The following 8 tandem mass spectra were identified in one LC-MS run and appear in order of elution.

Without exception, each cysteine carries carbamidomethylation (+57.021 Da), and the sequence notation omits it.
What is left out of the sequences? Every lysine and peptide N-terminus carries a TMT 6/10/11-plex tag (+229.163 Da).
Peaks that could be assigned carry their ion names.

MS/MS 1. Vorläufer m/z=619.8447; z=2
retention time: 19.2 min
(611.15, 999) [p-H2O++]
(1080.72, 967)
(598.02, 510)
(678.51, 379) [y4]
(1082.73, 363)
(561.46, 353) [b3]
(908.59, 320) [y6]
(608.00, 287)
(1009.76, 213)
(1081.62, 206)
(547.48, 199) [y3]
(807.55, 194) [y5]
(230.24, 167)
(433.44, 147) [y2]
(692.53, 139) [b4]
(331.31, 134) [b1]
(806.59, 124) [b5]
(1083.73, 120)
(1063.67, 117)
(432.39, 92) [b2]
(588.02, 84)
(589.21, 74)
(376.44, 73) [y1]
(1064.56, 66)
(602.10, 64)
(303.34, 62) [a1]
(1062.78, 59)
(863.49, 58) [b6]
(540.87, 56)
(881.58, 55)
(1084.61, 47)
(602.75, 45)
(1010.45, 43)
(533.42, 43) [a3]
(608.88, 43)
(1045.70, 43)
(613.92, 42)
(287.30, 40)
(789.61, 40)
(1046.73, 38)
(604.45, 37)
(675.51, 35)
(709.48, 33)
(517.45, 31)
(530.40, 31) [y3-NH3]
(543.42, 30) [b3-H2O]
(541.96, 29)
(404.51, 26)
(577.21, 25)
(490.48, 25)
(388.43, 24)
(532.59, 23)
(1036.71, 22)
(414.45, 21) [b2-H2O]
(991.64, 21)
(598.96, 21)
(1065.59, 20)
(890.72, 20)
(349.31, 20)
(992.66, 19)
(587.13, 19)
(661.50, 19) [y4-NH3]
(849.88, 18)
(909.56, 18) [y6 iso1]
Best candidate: TTEMNGK
Posterior probability: 0.99

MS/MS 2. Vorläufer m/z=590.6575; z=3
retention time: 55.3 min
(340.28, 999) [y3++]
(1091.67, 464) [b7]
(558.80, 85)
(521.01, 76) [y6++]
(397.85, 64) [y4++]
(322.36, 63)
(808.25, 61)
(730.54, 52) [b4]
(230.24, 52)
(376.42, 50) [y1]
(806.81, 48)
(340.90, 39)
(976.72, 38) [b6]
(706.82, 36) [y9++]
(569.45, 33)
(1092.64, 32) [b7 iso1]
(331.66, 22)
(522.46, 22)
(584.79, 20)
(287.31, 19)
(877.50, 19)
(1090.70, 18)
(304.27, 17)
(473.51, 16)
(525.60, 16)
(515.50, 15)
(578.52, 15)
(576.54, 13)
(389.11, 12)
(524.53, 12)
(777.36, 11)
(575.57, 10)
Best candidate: ENQEFVN[+0.9840]FRK
Posterior probability: 0.98

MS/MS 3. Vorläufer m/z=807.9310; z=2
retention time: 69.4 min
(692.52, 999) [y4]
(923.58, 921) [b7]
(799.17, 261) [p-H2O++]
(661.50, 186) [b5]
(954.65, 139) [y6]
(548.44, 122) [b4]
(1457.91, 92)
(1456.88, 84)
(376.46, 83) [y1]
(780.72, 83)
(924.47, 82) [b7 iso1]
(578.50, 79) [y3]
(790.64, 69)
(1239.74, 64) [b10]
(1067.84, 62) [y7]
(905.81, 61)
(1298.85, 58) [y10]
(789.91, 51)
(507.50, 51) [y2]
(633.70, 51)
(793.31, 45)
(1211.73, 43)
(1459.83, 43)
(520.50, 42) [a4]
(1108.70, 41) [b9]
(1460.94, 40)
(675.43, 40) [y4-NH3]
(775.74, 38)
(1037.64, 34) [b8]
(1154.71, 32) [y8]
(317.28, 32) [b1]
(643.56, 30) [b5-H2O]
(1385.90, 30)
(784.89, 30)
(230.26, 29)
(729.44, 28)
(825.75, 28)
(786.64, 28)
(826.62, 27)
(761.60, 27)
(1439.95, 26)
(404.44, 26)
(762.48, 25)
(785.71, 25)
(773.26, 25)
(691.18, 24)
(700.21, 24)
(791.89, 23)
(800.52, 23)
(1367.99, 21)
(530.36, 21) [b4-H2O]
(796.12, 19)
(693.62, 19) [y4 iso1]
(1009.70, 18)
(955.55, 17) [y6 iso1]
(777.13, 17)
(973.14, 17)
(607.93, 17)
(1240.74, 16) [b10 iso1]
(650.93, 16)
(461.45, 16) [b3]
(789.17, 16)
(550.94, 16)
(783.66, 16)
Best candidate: SSGSLFN[+0.9840]NAMK
Posterior probability: 0.98

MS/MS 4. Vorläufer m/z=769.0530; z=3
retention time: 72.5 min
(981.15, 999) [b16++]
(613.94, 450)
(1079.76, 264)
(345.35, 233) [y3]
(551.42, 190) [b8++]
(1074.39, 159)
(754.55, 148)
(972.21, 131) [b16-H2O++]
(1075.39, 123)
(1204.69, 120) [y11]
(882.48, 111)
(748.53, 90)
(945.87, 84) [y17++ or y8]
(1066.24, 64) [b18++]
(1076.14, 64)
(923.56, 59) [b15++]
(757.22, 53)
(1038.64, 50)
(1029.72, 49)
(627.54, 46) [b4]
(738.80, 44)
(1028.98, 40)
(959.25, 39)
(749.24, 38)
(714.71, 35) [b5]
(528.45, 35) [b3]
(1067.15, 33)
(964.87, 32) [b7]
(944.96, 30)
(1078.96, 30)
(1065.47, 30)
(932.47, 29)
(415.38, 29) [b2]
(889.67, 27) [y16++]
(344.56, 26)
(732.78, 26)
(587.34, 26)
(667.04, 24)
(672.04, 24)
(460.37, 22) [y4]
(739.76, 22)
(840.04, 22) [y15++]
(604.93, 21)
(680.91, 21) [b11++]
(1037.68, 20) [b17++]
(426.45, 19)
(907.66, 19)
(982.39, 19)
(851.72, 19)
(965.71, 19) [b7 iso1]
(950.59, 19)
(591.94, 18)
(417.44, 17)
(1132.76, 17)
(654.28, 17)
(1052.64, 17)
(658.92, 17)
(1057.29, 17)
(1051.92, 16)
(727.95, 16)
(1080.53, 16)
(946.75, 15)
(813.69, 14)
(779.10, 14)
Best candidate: NALVSHLDGTTPVCEDIGR, carrying a sodium ion in place of a proton (+21.982 Da) at an undetermined site
Posterior probability: 0.90

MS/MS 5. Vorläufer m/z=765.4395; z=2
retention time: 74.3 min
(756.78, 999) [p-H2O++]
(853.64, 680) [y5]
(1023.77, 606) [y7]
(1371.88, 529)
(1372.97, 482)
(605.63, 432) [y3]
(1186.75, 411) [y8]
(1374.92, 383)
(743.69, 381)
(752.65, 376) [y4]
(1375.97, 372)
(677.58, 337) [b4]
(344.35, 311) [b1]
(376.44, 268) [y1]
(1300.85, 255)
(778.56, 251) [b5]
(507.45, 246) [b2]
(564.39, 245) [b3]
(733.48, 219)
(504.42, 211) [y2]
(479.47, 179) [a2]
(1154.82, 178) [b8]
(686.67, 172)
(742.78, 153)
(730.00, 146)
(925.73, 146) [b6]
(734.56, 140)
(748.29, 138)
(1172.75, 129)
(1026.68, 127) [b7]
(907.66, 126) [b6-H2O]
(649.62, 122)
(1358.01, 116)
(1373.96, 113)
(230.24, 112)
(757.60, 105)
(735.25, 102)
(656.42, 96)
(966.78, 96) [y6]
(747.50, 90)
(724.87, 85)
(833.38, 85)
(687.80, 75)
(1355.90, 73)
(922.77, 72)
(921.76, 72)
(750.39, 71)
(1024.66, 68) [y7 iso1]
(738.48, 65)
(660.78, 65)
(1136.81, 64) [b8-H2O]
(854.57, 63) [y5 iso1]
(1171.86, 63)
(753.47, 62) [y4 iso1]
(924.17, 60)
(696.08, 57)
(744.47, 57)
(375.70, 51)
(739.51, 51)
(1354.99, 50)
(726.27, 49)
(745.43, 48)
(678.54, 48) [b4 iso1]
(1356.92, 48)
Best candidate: NYGLTFTQK
Posterior probability: 0.99

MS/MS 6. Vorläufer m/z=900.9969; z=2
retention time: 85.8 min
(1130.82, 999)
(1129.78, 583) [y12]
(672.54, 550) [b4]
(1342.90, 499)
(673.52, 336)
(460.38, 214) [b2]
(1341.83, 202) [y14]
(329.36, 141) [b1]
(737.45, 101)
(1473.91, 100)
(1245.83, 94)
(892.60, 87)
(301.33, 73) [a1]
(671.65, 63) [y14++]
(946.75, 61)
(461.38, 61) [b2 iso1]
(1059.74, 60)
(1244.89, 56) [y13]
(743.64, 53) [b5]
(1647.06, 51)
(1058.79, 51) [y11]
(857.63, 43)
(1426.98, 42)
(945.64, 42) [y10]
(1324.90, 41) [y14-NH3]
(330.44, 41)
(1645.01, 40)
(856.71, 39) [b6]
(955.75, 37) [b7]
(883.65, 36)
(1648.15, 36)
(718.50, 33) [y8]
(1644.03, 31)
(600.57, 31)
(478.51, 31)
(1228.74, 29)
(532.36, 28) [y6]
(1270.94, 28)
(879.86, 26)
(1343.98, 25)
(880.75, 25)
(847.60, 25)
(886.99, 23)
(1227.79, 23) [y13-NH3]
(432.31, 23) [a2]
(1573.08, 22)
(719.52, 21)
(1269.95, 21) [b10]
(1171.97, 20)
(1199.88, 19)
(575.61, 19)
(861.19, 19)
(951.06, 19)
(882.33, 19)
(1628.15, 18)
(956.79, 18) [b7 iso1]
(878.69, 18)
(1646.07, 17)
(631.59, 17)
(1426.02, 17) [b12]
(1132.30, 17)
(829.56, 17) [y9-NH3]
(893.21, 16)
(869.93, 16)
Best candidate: VMPN[+0.9840]AIVQSVGVSGGR
Posterior probability: 0.99

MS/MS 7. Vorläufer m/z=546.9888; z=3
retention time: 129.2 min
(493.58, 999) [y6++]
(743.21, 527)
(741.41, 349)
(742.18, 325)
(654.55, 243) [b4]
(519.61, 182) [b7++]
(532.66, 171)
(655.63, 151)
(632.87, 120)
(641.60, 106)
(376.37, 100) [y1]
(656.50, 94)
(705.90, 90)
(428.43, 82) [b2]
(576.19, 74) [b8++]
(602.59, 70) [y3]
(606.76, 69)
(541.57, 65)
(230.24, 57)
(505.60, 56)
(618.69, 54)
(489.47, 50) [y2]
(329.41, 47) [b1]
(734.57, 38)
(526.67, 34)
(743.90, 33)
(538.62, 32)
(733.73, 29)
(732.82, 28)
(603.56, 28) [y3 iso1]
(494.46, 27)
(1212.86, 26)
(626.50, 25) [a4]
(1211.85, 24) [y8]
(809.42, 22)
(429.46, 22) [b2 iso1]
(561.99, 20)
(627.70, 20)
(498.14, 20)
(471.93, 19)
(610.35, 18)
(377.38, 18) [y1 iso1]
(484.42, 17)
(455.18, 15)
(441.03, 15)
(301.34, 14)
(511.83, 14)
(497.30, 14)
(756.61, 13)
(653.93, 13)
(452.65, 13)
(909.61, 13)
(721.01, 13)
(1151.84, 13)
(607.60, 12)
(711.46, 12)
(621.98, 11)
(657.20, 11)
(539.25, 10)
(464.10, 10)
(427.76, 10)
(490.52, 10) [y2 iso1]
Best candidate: VVPEMTEILK plus a sodium ion in place of a proton (+21.982 Da), site not determined
Posterior probability: 0.90

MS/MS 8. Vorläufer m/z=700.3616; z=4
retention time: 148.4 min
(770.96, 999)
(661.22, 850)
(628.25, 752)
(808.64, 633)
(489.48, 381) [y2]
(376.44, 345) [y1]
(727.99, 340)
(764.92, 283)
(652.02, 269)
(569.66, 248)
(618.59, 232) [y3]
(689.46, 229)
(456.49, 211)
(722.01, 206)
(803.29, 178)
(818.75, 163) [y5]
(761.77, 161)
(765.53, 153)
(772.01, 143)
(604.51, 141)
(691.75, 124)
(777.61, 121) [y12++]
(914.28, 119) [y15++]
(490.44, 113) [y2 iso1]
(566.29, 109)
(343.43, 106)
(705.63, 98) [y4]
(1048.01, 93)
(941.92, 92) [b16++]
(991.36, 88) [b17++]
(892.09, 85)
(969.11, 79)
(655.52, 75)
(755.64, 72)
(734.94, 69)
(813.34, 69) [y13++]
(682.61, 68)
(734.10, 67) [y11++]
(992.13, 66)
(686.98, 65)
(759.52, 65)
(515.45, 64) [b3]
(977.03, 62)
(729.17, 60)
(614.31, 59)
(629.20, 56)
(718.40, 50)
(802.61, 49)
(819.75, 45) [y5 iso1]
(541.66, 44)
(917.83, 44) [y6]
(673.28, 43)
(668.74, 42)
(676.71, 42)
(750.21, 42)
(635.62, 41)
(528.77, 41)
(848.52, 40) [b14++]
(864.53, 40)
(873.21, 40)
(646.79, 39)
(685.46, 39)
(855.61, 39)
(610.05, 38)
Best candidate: GEVPCTVTTASPLDDAVLSELK with a calcium ion in place of two protons (+37.947 Da); the site is not settled
Posterior probability: 0.90

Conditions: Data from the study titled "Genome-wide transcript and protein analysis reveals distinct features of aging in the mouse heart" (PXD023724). Sample origin: Mus musculus. Sample conditions: strain: Diversity Outbred; material: heart; mixed in run: 10 mice of ages 6, 12 and 18 months, both sexes. Protease: trypsin. The fragmentation method was CID, and the measurements were made on Orbitrap Fusion. MS2 resolution: low (0.5 m/z tolerance).